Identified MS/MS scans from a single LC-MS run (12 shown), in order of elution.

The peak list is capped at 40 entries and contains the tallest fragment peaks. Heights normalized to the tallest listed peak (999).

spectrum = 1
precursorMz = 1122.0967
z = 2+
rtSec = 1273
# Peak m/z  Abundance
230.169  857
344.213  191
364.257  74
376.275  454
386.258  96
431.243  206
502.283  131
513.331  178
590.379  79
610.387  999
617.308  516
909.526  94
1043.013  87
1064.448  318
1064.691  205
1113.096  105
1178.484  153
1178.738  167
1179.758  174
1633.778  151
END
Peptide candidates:
1) [+229.1629]-NSADC[+57.0215]ATDNPK[+229.1629]PHK[+229.1629] as its M+1 isotope [99%]
Protein match: Transcriptional regulator ATRX (Atrx, Q61687); Order not fixed by the main ion series: C5-D8, P10-K11
Annotated peaks: 610.39 y3+, 230.17 tag ion, 617.31 b4+, 376.28 y1+, 1064.45 b8+, 431.24 b2+, 1064.69 y5+, 344.21 b1+, 513.33 y2+, 1178.74 y6+, 1178.48 b9+, 502.28 b3+, 1113.10 precursor-NH3++

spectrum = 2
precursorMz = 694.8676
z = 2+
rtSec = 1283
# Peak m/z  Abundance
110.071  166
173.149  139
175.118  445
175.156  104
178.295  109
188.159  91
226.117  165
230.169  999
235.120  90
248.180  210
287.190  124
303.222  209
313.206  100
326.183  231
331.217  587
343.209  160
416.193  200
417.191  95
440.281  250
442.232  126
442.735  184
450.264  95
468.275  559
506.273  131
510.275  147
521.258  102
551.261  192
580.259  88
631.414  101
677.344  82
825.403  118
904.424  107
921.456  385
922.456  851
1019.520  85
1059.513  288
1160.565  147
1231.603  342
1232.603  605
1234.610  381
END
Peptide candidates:
1) [+229.1629]-THPQW[+3.9949]YPAR [85%]
2) something unlisted [15%]
Order not fixed by the main ion series: P3-W5, P7-A8
Annotated peaks: 230.17 tag ion, 331.22 b1+, 468.28 b2+, 175.12 y1+, 921.46 y7+, 440.28 a2+, 326.18 y3-NH3+, 303.22 a1+, 416.19 int PQW[+3.9949], 110.07 H immonium, 343.21 y3+, 506.27 y4+, 442.23 b5++, 904.42 y7-NH3+, 450.26 b2-H2O+

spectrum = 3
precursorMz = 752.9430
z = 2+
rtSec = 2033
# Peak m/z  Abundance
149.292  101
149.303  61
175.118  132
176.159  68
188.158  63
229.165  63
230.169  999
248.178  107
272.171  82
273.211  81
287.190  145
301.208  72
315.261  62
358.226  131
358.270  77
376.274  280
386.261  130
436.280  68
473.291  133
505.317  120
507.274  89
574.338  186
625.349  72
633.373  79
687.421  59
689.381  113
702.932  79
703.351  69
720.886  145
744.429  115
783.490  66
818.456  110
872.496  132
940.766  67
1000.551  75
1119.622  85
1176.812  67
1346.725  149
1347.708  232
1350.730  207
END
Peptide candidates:
1) [+229.1629]-GVSTLGQQEK[+229.1629] [99%]
Protein match: Nuclear pore complex protein Nup153 (Nup153, E9Q3G8); Specificity: one end was not made by the enzyme; Order not fixed by the main ion series: G6-Q7
Annotated peaks: 230.17 tag ion, 376.27 y1+, 574.34 b4+, 287.19 b1+, 473.29 b3+, 872.50 b7+, 386.26 b2+, 505.32 y2+, 744.43 precursor-NH3++, 818.46 y5+, 1119.62 y8+, 633.37 y3+, 1000.55 b8+, 687.42 b5+

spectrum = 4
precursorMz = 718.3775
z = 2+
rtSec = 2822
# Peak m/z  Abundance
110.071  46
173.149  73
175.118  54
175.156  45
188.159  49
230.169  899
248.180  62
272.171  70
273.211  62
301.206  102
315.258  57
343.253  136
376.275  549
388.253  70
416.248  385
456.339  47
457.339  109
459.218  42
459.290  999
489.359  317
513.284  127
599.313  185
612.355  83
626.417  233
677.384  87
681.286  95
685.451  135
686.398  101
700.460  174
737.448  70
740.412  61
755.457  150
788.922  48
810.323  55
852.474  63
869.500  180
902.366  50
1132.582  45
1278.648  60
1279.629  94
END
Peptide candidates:
1) [+229.1629]-WC[+47.9847]NEHLK[+229.1629] [90%]
Order not fixed by the main ion series: none
Annotated peaks: 230.17 tag ion, 376.28 y1+, 416.25 b1+, 489.36 y2+, 626.42 y3+, 869.50 y5+, 755.46 y4+, 681.29 b3+, 737.45 y4-H2O+, 388.25 a1+, 852.47 y5-NH3+, 810.32 b4+, 110.07 H immonium

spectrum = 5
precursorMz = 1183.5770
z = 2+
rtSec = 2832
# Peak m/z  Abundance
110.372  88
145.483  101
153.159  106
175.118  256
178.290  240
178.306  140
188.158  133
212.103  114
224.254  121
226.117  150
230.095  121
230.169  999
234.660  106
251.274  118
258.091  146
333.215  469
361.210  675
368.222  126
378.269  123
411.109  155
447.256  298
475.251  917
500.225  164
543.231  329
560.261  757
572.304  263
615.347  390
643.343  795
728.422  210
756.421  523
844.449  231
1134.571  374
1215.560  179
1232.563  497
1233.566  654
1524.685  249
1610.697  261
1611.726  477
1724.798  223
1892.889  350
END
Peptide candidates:
1) [+229.1629]-MNPAISYQPQSSSSVPC[+57.0215]QR [90%]
Protein match: Transcriptional repressor p66-beta (Gatad2b, Q8VHR5); Specificity: one end was not made by the enzyme; Order not fixed by the main ion series: S6-Q8, P9-V15, P16-Q18
Annotated peaks: 230.17 tag ion, 475.25 b2+, 643.34 b4+, 560.26 y4+, 361.21 b1+, 1233.57 y11+ 13C, 756.42 b5+, 1232.56 y11+, 333.22 a1+, 615.35 a4+, 1134.57 b8+, 543.23 y4-NH3+, 447.26 a2+, 572.30 b3+, 1610.70 y14+, 175.12 y1+, 1215.56 y11-NH3+, 226.12 int QP, 258.09 int PC[+57.0215], 230.10 int PC[+57.0215]-CO, 212.10 int NP

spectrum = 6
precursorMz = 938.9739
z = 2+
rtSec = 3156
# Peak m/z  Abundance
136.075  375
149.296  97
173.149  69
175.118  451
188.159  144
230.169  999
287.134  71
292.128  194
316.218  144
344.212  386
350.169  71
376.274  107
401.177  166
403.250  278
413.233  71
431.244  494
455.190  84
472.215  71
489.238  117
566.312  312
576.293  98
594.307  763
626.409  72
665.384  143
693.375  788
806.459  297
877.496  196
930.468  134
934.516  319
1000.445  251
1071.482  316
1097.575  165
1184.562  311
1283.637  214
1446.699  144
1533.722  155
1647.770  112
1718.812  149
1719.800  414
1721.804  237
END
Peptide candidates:
1) [+229.1629]-NSYVIAGYYQANER [99%]
Specificity: one end was not made by the enzyme; Order not fixed by the main ion series: Y9-Q10, A11-E13
Annotated peaks: 230.17 tag ion, 693.38 b4+, 594.31 b3+, 431.24 b2+, 175.12 y1+, 344.21 b1+, 136.08 Y immonium, 934.52 b7+, 1071.48 y9+, 566.31 a3+, 1184.56 y10+, 806.46 b5+, 403.25 a2+, 1000.45 y8+, 1283.64 y11+, 877.50 b6+, 292.13 int YQ, 401.18 y3-NH3+, 1097.58 b8+, 1533.72 y13+, 316.22 a1+, 1446.70 y12+, 665.38 a4+, 489.24 y4+, 576.29 b3-H2O+, 455.19 int YYQ, 472.22 y7++, 287.13 y2-NH3+, 350.17 int SYV, 413.23 b2-H2O+

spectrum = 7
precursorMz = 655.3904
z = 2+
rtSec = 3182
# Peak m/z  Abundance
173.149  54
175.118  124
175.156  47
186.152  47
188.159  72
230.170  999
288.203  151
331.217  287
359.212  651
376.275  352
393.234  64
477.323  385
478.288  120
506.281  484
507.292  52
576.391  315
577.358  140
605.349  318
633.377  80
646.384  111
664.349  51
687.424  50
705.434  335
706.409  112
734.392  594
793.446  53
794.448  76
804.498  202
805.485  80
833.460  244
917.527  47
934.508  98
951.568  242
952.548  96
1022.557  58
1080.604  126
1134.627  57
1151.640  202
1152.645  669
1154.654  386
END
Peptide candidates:
1) [+229.1629]-EFVEVTK[+229.1629] [99%]
Protein match: Albumin (ALB, P02769); Specificity: one end was not made by the enzyme; Order not fixed by the main ion series: none
Annotated peaks: 230.17 tag ion, 359.21 b1+, 734.39 b4+, 506.28 b2+, 477.32 y2+, 376.28 y1+, 705.43 y4+, 605.35 b3+, 576.39 y3+, 331.22 a1+, 833.46 b5+, 951.57 y6+, 804.50 y5+, 577.36 a3+, 478.29 a2+, 646.38 precursor-H2O++, 934.51 b6+, 687.42 y4-H2O+

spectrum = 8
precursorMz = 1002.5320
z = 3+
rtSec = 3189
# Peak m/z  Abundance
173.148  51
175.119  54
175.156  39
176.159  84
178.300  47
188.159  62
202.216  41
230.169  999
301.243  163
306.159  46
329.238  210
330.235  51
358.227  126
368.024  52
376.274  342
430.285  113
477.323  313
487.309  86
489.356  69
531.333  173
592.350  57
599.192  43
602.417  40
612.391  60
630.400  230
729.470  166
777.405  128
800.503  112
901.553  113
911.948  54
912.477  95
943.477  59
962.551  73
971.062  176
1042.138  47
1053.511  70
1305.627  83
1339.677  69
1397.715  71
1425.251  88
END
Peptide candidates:
1) [+229.1629]-VTTVVATPGQGPDRPQ[+0.9840]EVSYTDTK[+229.1629] [90%]
Order not fixed by the main ion series: P8-Q10, G11-D13, R14-T21
Annotated peaks: 230.17 tag ion, 376.27 y1+, 477.32 y2+, 630.40 b4+, 329.24 b1+, 531.33 b3+, 729.47 b5+, 301.24 a1+, 777.41 y11++, 430.29 b2+, 901.55 b7+, 800.50 b6+, 612.39 b4-H2O+, 592.35 y3+, 911.95 y14++

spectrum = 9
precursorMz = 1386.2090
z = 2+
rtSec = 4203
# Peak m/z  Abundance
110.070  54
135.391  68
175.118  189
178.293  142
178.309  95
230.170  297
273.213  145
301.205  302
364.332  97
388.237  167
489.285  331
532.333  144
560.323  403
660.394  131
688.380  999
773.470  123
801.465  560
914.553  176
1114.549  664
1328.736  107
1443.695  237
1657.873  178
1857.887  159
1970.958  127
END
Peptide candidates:
1) [+229.1629]-ASTAQILGNNESIEPYTSNIYTR [90%]
Specificity: one end was not made by the enzyme; Order not fixed by the main ion series: G8-E11, S12-E14, P15-T22
Annotated peaks: 688.38 b5+, 1114.55 y9+, 801.47 b6+, 560.32 b4+, 489.29 b3+, 301.21 b1+, 230.17 tag ion, 1443.70 y12+, 175.12 y1+, 1657.87 b14+, 914.55 b7+, 388.24 b2+, 273.21 a1+, 1970.96 y17+, 773.47 a6+

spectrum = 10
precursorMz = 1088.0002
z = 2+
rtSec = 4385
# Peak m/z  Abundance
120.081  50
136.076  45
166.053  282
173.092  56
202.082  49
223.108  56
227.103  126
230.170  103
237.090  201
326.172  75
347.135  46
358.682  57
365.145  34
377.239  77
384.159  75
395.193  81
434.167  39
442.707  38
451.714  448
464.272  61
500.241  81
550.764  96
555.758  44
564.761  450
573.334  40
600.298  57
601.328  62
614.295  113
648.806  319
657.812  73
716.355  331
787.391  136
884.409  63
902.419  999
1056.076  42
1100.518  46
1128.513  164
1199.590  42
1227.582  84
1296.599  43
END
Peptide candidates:
1) [+229.1629]-FSHDADPEVSYNSIFAM[+15.9949] [99%]
Specificity: one end was not made by the enzyme; Order not fixed by the main ion series: P7-E8, Y11-I14
Annotated peaks: 902.42 b6+, 564.76 b8++, 716.36 b4+, 648.81 b10-H2O++, 166.05 y1+, 237.09 y2+, 1128.51 b8+, 787.39 b5+, 227.10 int PE, 614.30 b9++, 230.17 tag ion, 1227.58 b9+, 377.24 b1+, 326.17 int PEV, 384.16 y3+, 657.81 b10++, 884.41 b6-H2O+, 601.33 b3+, 464.27 b2+, 173.09 y2-CH4SO+, 120.08 F immonium, 202.08 int NS, 347.14 int SYN-H2O, 1100.52 a8+, 136.08 Y immonium, 555.76 b8-H2O++, 1296.60 b10-H2O+, 1199.59 a9+, 573.33 a3+, 365.15 int SYN

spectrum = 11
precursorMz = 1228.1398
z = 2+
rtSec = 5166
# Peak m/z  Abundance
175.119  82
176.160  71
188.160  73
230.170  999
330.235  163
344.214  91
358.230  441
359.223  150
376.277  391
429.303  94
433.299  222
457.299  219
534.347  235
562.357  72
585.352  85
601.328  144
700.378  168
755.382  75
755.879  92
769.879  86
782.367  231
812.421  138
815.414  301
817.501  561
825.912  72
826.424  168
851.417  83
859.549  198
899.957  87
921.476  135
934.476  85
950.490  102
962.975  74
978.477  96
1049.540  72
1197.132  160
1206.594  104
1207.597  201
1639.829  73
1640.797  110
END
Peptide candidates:
1) [+229.1629]-QVQDDYLDLFGDPSVTGK[+229.1629] [99%]
Protein match: Farnesyl pyrophosphate synthase (Fdps, Q920E5); Specificity: one end was not made by the enzyme; Order not fixed by the main ion series: L7-D8, L9-D12, P13-V15
Annotated peaks: 230.17 tag ion, 817.50 y6+, 358.23 b1+, 376.28 y1+, 815.41 b5+, 534.35 y3+, 433.30 y2+, 457.30 b2+, 330.24 a1+, 1206.59 b8+, 978.48 b6+, 429.30 a2+, 585.35 b3+, 1049.54 y17++

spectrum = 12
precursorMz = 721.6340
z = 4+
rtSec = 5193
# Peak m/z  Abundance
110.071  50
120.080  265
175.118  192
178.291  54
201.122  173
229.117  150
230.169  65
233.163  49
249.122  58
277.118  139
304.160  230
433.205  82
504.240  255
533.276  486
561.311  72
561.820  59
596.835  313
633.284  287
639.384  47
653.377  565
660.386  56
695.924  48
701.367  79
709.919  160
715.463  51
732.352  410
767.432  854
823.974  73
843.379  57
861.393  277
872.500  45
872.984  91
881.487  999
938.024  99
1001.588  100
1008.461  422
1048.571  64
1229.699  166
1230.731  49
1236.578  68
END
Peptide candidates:
1) [+229.1629]-TSDHRPVVALIDIDIFEVEAEER as its M+1 isotope [99%]
Order not fixed by the main ion series: T1-D3, H4-V8
Annotated peaks: 881.49 b14++, 767.43 b12++, 653.38 b10++, 533.28 b3+, 1008.46 y8+, 732.35 y6+, 596.84 b9++, 633.28 y5+, 861.39 y7+, 120.08 F immonium, 504.24 y4+, 304.16 y2+, 175.12 y1+, 201.12 int ID-CO, 709.92 b11++, 229.12 int ID, 277.12 int FE, 938.02 b15++, 433.21 y3+, 823.97 b13++, 561.31 b8++, 1236.58 y10+, 230.17 tag ion, 249.12 int FE-CO, 843.38 y7-H2O+, 110.07 H immonium

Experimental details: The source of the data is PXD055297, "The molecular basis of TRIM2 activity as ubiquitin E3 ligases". Species in the dataset: Homo sapiens and Mus musculus. Sample details: method: TMT isobaric labelling, high pH reversed-phase fractionation, nanoLC-MS/MS DDA; fraction: fraction 11. The proteins had been digested by trypsin. Fragmentation mode: HCD.